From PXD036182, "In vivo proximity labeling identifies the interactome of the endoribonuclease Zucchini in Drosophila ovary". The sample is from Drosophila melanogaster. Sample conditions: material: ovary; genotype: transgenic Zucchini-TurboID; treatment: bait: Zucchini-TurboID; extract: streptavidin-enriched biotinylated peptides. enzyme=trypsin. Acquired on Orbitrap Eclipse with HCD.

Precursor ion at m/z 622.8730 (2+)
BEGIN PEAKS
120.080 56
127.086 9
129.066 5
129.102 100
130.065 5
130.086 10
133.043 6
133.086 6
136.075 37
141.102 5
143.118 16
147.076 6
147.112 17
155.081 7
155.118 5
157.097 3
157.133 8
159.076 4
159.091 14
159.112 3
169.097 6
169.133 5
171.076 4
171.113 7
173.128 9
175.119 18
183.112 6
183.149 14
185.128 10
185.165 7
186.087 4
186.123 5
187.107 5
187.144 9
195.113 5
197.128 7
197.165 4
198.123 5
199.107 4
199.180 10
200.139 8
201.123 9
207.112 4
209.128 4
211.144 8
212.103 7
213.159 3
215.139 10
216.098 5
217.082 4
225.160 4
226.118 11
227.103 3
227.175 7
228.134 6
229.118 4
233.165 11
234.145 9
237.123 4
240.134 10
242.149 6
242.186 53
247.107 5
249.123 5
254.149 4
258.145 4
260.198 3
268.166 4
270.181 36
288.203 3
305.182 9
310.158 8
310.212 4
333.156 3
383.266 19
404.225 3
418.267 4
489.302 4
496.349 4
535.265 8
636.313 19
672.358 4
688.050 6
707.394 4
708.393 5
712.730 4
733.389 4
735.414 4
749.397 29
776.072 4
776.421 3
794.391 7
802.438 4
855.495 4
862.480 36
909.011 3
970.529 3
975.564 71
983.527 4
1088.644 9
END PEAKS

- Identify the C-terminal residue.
  It is arginine (R).

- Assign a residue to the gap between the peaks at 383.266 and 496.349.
  Peak-to-peak difference 113.083; matches leucine or isoleucine (L/I), residue mass 113.084.

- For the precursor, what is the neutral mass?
  (m/z − 1.00728) × 2 = 1243.731 Da.

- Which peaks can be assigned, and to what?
  129.102 a1
157.097 b1
175.119 y1
187.144 int(LT-CO)
197.128 int(LT-H2O)
199.180 int(LL-CO)
215.139 int(LT)
227.175 int(LL)
242.186 a2
270.181 b2
383.266 b3
404.225 y3
496.349 b4
535.265 y4
636.313 y5
749.397 y6
862.480 y7
975.564 y8
1088.644 y9

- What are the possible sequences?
  (cam)-VLLLLTMTQR
Match confidence: fairly confident